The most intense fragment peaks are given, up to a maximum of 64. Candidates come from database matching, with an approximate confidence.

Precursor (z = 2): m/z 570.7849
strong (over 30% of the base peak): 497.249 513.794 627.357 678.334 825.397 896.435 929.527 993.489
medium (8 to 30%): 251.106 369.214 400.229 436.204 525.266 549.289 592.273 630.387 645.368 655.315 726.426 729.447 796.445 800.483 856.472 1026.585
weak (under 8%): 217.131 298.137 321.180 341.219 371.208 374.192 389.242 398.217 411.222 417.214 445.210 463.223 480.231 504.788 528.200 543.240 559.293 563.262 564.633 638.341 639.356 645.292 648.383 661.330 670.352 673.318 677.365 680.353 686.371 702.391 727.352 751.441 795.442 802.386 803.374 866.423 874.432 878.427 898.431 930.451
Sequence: FPAFELDSSK [almost certain, 99%]
Modifications: none
Theoretical neutral mass: 1139.5499 Da
Intensity explained: 47%
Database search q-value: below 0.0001
Source protein: LanC-like protein 2 (LANCL2, Q9NS86)
Taxon: Homo sapiens
Order taken from the database: S8-K10
Peaks accounted for: y8 at 896.435 | y9(2+) at 497.249 | y7 at 825.397 | y6 at 678.334 | y9 at 993.489 | y5 at 549.289 | y4 at 436.204 | b5 at 592.273 | internal-PAFE at 445.210 | internal-PAFELD at 673.318 | y8-H2O at 878.427 | a2 at 217.131 | y3 at 321.180 | b7-H2O at 802.386
Probably co-isolated: LPEAVQLIEK (2+), giving y3 at 389.242 | b4 at 411.222 | y5 at 630.387 | y6 at 729.447 | b7 at 751.441 | y7 at 800.483 | y8 at 929.527 | y9 at 1026.585

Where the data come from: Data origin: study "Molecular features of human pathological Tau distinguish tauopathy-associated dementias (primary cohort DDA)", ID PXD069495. The specimen is from Homo sapiens. Sample conditions: material: cerebral cortex; clinical group: chronic traumatic encephalopathy; extract: sarkosyl-insoluble fraction. The protein sample was treated with trypsin for digestion. Acquired on timsTOF Pro.